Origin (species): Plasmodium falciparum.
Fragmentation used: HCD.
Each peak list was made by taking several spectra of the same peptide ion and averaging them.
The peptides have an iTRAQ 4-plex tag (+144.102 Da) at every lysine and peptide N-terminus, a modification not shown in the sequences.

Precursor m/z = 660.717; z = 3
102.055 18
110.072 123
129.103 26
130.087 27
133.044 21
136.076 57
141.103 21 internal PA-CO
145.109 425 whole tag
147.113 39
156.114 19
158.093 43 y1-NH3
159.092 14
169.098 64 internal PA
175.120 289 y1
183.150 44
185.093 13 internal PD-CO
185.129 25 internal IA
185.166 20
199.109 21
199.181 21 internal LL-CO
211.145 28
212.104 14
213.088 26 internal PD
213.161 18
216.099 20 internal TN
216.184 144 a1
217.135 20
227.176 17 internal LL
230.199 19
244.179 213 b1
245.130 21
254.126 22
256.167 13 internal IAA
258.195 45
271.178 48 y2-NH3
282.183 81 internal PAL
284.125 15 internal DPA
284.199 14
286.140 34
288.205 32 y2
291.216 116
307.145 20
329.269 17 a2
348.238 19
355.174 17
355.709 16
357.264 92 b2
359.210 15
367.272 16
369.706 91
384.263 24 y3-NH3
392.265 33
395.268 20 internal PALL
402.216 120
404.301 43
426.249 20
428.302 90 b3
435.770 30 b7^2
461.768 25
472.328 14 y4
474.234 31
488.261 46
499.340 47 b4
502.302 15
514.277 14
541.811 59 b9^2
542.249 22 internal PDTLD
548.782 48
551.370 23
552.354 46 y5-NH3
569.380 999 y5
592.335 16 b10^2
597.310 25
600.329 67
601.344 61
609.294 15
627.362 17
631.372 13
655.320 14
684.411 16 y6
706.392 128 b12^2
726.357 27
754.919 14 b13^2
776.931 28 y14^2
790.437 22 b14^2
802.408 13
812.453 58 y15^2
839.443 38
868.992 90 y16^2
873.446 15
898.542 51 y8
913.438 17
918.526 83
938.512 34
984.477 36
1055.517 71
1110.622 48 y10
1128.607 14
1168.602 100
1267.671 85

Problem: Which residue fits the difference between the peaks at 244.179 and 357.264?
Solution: The match is leucine or isoleucine (L/I): gap 113.085, residue mass 113.084.

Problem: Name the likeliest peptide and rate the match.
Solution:
1) VIAATNRPDTLDPALLR - 99%

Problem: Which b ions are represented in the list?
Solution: b1, b2, b3, b4, b7, b9, b10, b12, b13 and b14.

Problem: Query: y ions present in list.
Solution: y1, y2, y4, y5, y6, y8, y10, y14, y15 and y16.

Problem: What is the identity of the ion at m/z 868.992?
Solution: The signal at m/z 868.992 corresponds to y16^2, namely the last 16 residues (IAATNRPDTLDPALLR), charge 2+.